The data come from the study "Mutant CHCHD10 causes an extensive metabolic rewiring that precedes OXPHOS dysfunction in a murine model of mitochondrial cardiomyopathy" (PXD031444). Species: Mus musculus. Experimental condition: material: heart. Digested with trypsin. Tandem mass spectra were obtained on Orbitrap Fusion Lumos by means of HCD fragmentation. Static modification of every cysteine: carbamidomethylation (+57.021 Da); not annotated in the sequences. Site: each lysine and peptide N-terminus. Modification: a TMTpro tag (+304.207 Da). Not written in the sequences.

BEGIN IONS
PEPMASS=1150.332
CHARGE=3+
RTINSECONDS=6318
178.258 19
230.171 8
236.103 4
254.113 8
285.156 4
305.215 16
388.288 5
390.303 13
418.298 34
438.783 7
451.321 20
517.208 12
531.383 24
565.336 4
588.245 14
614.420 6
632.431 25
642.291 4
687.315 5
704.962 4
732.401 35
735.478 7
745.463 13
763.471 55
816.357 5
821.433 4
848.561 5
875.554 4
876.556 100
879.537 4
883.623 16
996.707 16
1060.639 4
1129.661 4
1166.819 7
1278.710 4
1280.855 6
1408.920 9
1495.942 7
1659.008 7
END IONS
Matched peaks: 285.156 int NAV; 305.215 whole tag; 390.303 a1; 418.298 b1; 451.321 y1; 517.208 int PSSMN; 531.383 b2; 588.245 int PSSMNA; 614.420 b3-H2O; 632.431 b3; 704.962 y8(2+); 735.478 a4; 745.463 b4-H2O; 763.471 b4; 848.561 a5; 876.556 b5; 879.537 y11(2+); 883.623 y2; 996.707 y3; 1060.639 b7; 1129.661 b8-H2O; 1166.819 y5; 1278.710 b9; 1280.855 y6; 1408.920 y8; 1495.942 y9; 1659.008 y10
Potential peptides:
* IITMLPSSMNAVEVYSGANGILKK (confidence 99%)
Modifications: only the fixed ones; Elemental formula: C136[13C]21H265N31[15N]6O43S2; Calculated mass: 3447.9655 Da; Matched intensity: 80%; Cleavages seen: 16 of 23; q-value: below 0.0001; Organism: Mus musculus